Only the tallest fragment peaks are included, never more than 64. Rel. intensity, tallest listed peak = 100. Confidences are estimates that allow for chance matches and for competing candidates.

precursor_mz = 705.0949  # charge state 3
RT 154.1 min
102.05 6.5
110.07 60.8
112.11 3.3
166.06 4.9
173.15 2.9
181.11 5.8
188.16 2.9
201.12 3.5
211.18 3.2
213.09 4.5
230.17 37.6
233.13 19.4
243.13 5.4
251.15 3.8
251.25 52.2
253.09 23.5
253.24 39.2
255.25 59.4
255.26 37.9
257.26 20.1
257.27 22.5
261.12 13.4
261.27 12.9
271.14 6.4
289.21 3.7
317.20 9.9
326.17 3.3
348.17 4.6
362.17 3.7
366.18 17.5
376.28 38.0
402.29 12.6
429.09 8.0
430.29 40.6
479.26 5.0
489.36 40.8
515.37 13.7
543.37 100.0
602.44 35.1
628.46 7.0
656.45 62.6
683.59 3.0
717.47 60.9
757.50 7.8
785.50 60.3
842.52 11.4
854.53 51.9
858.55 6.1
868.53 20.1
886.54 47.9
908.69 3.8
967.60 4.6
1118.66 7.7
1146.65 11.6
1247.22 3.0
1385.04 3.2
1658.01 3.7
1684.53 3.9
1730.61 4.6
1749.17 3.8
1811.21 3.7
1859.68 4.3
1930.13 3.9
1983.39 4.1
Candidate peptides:
  (tmt)-SLLIETPYIHDILK(tmt) [99%]
Formula: C94[13C]8H167N19[15N]2O26
Calculated mass: 2112.2600 Da
Mass error: +1.3 ppm
Intensity explained: 70%
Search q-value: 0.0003
Measured neutral mass: 2112.263 Da
Matched peaks:
- b3, 543.37
- b4, 656.45
- y4, 717.47
- Imm-H, 110.07
- b5, 785.50
- y5, 854.53
- b6, 886.54
- y2, 489.36
- b2, 430.29
- y1, 376.28
- tag ion, 230.17
- y3, 602.44
- int HD, 253.09
- b6-H2O, 868.53
- int PY-CO, 233.13
- int IHD, 366.18
- a3, 515.37
- int PY, 261.12
- a2, 402.29
- b8, 1146.65
- b1, 317.20
- a5, 757.50
- a8, 1118.66
- a4, 628.46
- Imm-E, 102.05
- a6, 858.55
- int IE, 243.13
- int IHDI, 479.26
- int IH, 251.15
- a1, 289.21
- int TPY, 362.17

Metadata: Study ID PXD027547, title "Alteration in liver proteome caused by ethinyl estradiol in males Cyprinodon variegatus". The sample under study is from Cyprinodon variegatus. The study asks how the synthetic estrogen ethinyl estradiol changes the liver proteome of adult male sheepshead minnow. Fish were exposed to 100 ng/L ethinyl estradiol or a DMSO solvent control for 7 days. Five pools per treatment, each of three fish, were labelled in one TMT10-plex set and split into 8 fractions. Sample conditions: run type: fraction series; material: liver; sex: male; TMT mix: 5 ethinyl estradiol 100 ng/L pools and 5 solvent control (DMSO) pools; time: 7 days exposure. enzyme=trypsin. Acquisition was done on LTQ Orbitrap Elite.